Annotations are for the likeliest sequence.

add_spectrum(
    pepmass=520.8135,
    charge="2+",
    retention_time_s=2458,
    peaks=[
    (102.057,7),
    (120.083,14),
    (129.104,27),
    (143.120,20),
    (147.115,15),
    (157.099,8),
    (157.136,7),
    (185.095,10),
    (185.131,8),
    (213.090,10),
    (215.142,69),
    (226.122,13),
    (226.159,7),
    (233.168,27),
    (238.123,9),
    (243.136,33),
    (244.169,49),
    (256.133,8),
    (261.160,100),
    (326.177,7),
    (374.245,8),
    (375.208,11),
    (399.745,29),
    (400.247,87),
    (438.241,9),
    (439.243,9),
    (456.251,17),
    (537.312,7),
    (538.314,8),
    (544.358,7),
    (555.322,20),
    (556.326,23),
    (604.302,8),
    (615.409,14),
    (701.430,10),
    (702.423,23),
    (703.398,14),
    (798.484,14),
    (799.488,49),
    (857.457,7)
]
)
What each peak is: {"E immonium": 102.057, "y1-H2O": 129.104, "y1": 147.115, "a2": 215.142, "y2-H2O": 226.159, "internal PSA-H2O": 238.123, "b2": 243.136, "y2": 244.169, "internal PSA": 256.133, "y8^2": 399.745, "internal PSASL": 456.251, "internal PSASLV": 555.322, "y7": 701.430, "y8": 798.484}
Putative peptide: IEPSASLVPK
Confidence: high
PTMs: none; Calculated monoisotopic mass: 1039.5914 Da; Matched intensity: 38%; Protein match: Alanine--tRNA ligase (alaS, A0A1D2KAI1); Species: Brochothrix thermosphacta; Observed mass: 1039.612 Da; Residues the ladder does not order: I1-E2, S4-V8

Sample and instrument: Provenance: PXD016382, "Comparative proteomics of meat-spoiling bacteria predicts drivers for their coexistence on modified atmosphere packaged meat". Protein digestion was performed with trypsin. Spectra were acquired by HCD fragmentation; the instrument was Q Exactive HF-X.